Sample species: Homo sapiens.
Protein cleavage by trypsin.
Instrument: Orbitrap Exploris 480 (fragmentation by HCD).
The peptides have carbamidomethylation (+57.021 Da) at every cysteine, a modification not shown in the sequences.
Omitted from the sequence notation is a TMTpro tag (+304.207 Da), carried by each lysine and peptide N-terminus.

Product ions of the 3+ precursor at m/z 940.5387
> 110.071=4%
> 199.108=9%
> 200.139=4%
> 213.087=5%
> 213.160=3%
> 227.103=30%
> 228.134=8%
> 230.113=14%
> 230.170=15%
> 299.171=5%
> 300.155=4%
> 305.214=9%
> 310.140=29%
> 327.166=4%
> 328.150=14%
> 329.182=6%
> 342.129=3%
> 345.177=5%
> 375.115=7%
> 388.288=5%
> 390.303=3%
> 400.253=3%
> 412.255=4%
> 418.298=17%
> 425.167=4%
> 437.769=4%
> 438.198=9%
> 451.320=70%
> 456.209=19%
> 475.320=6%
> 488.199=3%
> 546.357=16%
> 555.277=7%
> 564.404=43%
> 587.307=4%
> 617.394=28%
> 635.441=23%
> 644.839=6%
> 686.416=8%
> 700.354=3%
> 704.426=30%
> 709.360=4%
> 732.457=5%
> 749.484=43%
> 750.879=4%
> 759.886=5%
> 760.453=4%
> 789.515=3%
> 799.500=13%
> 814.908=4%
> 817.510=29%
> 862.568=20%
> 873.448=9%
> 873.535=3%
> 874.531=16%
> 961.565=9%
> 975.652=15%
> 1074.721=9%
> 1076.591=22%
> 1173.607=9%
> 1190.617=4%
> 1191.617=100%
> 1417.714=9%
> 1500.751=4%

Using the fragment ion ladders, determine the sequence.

Charge 3+ and m/z 940.5387 put the neutral mass of the precursor at 2818.594 Da.

y ions, from the C-terminus, starting at water plus a proton (19.018):
y1 451.320: +432.302 = K(+304.21)
y2 564.404: +113.084 = L/I
y3 635.441: +71.037 = A
y4 749.484: +114.043 = N
y5 862.568: +113.084 = L/I
y6 975.652: +113.084 = L/I
y7 1074.721: +99.069 = V
MH+ - last y ion: 1744.88 = a gap, left open

b series (read from the N-terminus; start 1.007, a proton):
b1 418.298: +417.291 = L/I with the terminal +304.21
b2 475.320: +57.022 = G
b3 546.357: +71.037 = A
b4 617.394: +71.037 = A
b5 704.426: +87.032 = S
b6 817.510: +113.084 = L/I
b7 874.531: +57.021 = G
b8 961.565: +87.034 = S
b9 1076.591: +115.026 = D
b10 1191.617: +115.026 = D
b12 1417.714: +226.097 = a gap that fits E + P (order open)

b 1417.714 plus y 1074.721 differs from the neutral mass plus two protons by 328.17 = a gap, left open

So far the sequence reads LGAASLGSDD<gap 226.097><gap 328.17>VLLNALK, with masses in place of the unread parts. Read L as L or I.

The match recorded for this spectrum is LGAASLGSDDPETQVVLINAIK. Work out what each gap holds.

PE weighs 226.095, for the gap of 226.097.
TQV weighs 328.175, for the gap of 328.17.
The whole peptide comes to 2818.594 Da, against 2818.594 measured.

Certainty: 99%
Fragment ions: 1191.617 is b10+, 451.320 is y1+, 564.404 is y2+, 749.484 is y4+, 704.426 is b5+, 227.103 is int. PE, 310.140 is int. PET-H2O, 817.510 is b6+, 617.394 is b4+, 635.441 is y3+, 1076.591 is b9+, 862.568 is y5+, 456.209 is int. PETQ, 418.298 is b1+, 546.357 is b3+, 874.531 is b7+, 975.652 is y6+, 230.113 is int. TQ, 328.150 is int. PET, 799.500 is b6-H2O+, 305.214 is intact tag, 961.565 is b8+, 1074.721 is y7+, 199.108 is int. PE-CO, 1173.607 is b10-H2O+, 1417.714 is b12+, 686.416 is b5-H2O+, 228.134 is int. QV, 375.115 is int. GSDD, 555.277 is int. PETQV, 329.182 is int. TQV, 475.320 is b2+, 345.177 is int. SLGS, 299.171 is int. INA, 213.087 is int. DP, 732.457 is y4-NH3+, 200.139 is int. QV-CO, 412.255 is int. LINA, 1500.751 is b13-H2O+, 342.129 is int. DPE, 789.515 is a6+, 213.160 is int. VL, 390.303 is a1+